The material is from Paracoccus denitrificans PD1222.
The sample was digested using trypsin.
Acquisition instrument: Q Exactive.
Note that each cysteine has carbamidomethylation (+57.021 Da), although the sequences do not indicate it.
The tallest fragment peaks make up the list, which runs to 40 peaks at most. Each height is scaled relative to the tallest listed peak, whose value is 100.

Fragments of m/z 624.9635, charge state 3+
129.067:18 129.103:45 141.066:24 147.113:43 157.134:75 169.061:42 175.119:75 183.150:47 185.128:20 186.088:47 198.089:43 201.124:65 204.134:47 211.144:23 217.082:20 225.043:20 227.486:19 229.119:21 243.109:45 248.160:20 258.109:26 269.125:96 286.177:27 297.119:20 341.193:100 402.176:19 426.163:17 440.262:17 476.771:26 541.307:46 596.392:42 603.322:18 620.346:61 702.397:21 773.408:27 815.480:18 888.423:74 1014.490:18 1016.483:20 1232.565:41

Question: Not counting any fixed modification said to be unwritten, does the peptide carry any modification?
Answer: No.

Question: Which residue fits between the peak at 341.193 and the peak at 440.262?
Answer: The residue matching the gap of 99.069 is valine (V), residue mass 99.068.

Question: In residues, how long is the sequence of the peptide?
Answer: It has 18 residues.

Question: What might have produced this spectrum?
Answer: ANGAEVVDTQDTMTVHGK (99%)

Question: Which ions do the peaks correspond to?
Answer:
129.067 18 unassigned
129.103 45 y1-H2O
141.066 24 unassigned
147.113 43 y1
157.134 75 unassigned
169.061 42 b2-NH3
175.119 75 unassigned
183.150 47 unassigned
185.128 20 unassigned
186.088 47 b2
198.089 43 unassigned
201.124 65 unassigned
204.134 47 y2
211.144 23 unassigned
217.082 20 unassigned
225.043 20 unassigned
227.486 19 unassigned
229.119 21 unassigned
243.109 45 b3
248.160 20 unassigned
258.109 26 GAE internal
269.125 96 unassigned
286.177 27 unassigned
297.119 20 b4-NH3
341.193 100 y3
402.176 19 unassigned
426.163 17 b5-NH3
440.262 17 y4
476.771 26 unassigned
541.307 46 y5
596.392 42 unassigned
603.322 18 unassigned
620.346 61 unassigned
702.397 21 unassigned
773.408 27 y7
815.480 18 unassigned
888.423 74 y8
1014.490 18 unassigned
1016.483 20 y9
1232.565 41 y11